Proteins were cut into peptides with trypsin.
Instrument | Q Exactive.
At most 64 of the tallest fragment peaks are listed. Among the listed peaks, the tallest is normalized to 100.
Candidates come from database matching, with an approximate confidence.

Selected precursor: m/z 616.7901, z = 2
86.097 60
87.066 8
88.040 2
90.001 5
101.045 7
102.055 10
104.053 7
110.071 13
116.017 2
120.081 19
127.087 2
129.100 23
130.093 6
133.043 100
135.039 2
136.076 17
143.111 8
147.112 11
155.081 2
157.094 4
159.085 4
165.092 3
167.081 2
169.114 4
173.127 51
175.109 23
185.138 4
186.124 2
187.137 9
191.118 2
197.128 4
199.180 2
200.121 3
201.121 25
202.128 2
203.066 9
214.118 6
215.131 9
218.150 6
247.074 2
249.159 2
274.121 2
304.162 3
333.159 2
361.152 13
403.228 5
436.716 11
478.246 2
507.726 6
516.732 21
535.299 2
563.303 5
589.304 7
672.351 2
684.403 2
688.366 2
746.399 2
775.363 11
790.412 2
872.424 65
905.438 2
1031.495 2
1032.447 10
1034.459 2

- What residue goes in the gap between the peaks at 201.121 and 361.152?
  That is a gap of 160.031, so it matches cysteine (C) with carbamidomethylation (residue mass 160.031).

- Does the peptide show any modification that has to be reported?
  Yes, this peptide has carbamidomethylation on C3.

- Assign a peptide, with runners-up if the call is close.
  * SLC[Carbamidomethyl]PGEWVER, 99%

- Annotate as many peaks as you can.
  {"304.16": "y(2)", "403.23": "y(3)", "589.30": "y(4)", "775.36": "y(6)", "872.42": "y(7)", "436.72": "y(7)^2+", "1032.45": "y(8)", "516.73": "y(8)^2+", "201.12": "b(2)", "361.15": "b(3)", "507.73": "y(8)-H2O^2+", "173.13": "a(2)", "333.16": "a(3)", "127.09": "internal-PG-CO", "155.08": "internal-PG", "274.12": "internal-LC[Carbamidomethyl]", "86.10": "L/I immonium", "102.06": "E immonium", "133.04": "C(cam) immonium"}

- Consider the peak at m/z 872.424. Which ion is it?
  m/z 872.424 is identified as y(7), representing the last 7 residues (PGEWVER), charge 1+.

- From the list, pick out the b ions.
  b2 and b3.

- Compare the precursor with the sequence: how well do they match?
  The error is +0.1 ppm relative to the theoretical m/z of 616.7901.

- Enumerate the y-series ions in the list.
  y2, y3, y4, y6, y7 and y8.